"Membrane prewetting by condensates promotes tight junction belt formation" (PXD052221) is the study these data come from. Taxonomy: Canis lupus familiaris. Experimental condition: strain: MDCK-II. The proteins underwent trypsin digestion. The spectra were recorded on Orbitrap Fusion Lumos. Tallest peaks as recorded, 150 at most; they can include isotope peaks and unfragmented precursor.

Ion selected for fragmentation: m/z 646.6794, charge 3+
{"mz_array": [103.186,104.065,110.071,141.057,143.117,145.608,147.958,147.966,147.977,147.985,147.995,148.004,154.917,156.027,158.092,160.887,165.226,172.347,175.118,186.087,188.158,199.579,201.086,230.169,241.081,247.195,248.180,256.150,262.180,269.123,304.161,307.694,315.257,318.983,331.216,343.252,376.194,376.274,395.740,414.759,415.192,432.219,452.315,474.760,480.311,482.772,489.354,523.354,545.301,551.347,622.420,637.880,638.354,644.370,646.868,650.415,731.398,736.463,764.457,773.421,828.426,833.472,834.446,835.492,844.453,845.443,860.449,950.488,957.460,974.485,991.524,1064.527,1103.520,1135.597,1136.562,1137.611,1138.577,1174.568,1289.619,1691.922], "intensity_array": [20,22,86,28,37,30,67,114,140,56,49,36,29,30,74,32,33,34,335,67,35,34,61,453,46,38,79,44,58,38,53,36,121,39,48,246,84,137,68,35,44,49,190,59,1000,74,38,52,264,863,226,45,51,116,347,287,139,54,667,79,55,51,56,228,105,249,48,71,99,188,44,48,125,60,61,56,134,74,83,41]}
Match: [TMT6plex]-LHAVNAEENSVLQER
ID confidence: 0.99
PTMs: a TMT 6/10/11-plex tag on the N-terminus; Monoisotopic mass: 1937.0169 Da; Error: -0.3 ppm; Share of listed intensity explained: 68%; Bonds covered: 14 of 14; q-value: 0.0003
Identified fragments: imm. H 110.071, y1-NH3 158.092, y1 175.118, int NA 186.087, int AE 201.086, whole tag 230.169, y2 304.161, a1 315.257, b1 343.252, y3-NH3 415.192, y3 432.219, a2 452.315, b2 480.311, b7²⁺ 482.772, a3 523.354, y4 545.301, b3 551.347, a4 622.420, y5 644.370, b4 650.415, y6 731.398, a5 736.463, b5 764.457, b6 835.492, y7 845.443, y8-NH3 957.460, y8 974.485, y9 1103.520, y10 1174.568